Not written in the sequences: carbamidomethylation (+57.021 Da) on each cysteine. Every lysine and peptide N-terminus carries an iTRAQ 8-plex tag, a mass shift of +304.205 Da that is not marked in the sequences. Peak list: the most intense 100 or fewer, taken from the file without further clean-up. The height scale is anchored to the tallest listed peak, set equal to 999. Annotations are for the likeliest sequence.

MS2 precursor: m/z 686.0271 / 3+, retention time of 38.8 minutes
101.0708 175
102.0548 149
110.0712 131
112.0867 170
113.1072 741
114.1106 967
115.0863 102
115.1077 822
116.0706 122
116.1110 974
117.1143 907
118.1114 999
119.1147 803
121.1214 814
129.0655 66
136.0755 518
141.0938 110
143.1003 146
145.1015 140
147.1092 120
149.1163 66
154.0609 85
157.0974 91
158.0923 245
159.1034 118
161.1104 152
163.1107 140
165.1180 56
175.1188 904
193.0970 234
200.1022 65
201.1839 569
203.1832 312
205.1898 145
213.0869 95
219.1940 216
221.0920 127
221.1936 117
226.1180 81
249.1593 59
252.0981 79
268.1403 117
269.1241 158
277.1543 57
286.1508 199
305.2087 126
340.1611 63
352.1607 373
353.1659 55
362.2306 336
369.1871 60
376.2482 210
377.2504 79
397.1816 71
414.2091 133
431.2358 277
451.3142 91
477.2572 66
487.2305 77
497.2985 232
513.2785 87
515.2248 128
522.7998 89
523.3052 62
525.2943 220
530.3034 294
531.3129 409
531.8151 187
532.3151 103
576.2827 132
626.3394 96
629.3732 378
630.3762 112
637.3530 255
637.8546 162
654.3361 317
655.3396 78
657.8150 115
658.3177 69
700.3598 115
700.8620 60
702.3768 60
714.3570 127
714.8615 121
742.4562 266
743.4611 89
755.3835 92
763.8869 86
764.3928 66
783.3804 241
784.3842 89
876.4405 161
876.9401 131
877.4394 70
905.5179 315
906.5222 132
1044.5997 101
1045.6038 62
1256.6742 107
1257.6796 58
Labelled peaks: immonium Q = 101.0708; immonium E = 102.0548; immonium R-NH3 = 112.0867; reporter ion = 113.1072; reporter ion = 114.1106; reporter ion = 115.1077; reporter ion = 116.1110; reporter ion = 117.1143; reporter ion = 118.1114; reporter ion = 119.1147; reporter ion = 121.1214; internal-GA = 129.0655; immonium Y = 136.0755; internal-VG = 157.0974; y1-NH3 = 158.0923; y1 = 175.1188; internal-AQ = 200.1022; internal-PD = 213.0869; internal-YI-CO = 249.1593; internal-YI = 277.1543; y2-NH3 = 286.1508; cleaved tag = 305.2087; b1 = 362.2306; internal-PDR = 369.1871; y4-NH3 = 414.2091; y4 = 431.2358; a2 = 497.2985; y5-NH3 = 513.2785; y9-NH3²⁺ = 522.7998; y9-NH3²⁺ M+1 = 523.3052; b2 = 525.2943; y5 = 530.3034; y9²⁺ = 531.3129; y9²⁺ M+1 = 531.8151; internal-RYIV = 532.3151; b7²⁺ = 576.2827; a3 = 626.3394; y6 = 629.3732; y6 M+1 = 630.3762; y11²⁺ = 637.3530; y11²⁺ M+1 = 637.8546; b3 = 654.3361; b3 M+1 = 655.3396; b8²⁺ = 657.8150; b8²⁺ M+1 = 658.3177; b9²⁺ = 714.3570; b9²⁺ M+1 = 714.8615; y7 = 742.4562; y7 M+1 = 743.4611; b10-NH3²⁺ = 755.3835; b10²⁺ = 763.8869; b10²⁺ M+1 = 764.3928; b4 = 783.3804; b4 M+1 = 784.3842; y8 = 905.5179; y8 M+1 = 906.5222; y9-NH3 = 1044.5997; y9-NH3 M+1 = 1045.6038; y11-NH3 = 1256.6742; y11-NH3 M+1 = 1257.6796
Leading candidate: GYEEPDRYIVVGAQR
ID confidence: 99%
Intensity explained: 75%
Bond coverage: 11 of 14
Protein match: Transferrin receptor protein 1 (Tfrc, Q99376)
Location: 396-410
Precursor neutral mass: 2055.059 Da

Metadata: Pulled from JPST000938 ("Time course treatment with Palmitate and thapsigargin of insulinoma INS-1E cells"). The sample was sourced from Rattus rattus. Sample conditions: material: INS-1E insulinoma cells; strain: INS-1E. For digestion, trypsin was used. Precursors were fragmented using HCD; instrument: LTQ Orbitrap Velos.